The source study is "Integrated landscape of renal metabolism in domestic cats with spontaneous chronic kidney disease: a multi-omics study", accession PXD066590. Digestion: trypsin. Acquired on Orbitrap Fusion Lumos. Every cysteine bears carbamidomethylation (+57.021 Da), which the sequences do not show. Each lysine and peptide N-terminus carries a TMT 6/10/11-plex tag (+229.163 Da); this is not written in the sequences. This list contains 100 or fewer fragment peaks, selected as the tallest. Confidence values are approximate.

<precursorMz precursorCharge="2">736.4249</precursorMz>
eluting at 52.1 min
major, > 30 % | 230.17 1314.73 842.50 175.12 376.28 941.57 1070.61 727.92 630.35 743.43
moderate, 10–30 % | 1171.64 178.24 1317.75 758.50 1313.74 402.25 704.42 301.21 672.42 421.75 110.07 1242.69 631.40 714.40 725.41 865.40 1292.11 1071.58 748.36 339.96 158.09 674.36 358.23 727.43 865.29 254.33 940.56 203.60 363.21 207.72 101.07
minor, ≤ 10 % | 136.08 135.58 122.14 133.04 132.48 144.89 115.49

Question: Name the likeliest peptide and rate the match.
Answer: AGNASLVVEQVR
Chance of being right: 99%

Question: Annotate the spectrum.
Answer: 101.07 (Q immonium) | 158.09 (y1-17) | 175.12 (y1) | 230.17 (intact tag) | 301.21 (b1) | 358.23 (b2) | 402.25 (y3) | 630.35 (b5) | 725.41 (b6-18) | 727.43 (prec-18(2+)) | 727.92 (prec-17(2+)) | 743.43 (b6) | 842.50 (b7) | 941.57 (b8) | 1070.61 (b9) | 1171.64 (y11)

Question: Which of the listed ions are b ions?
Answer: b1, b2, b5, b6, b7, b8 and b9.

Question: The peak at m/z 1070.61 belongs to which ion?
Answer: m/z 1070.61 represents b9, namely the first 9 residues (AGNASLVVE), charge 1+.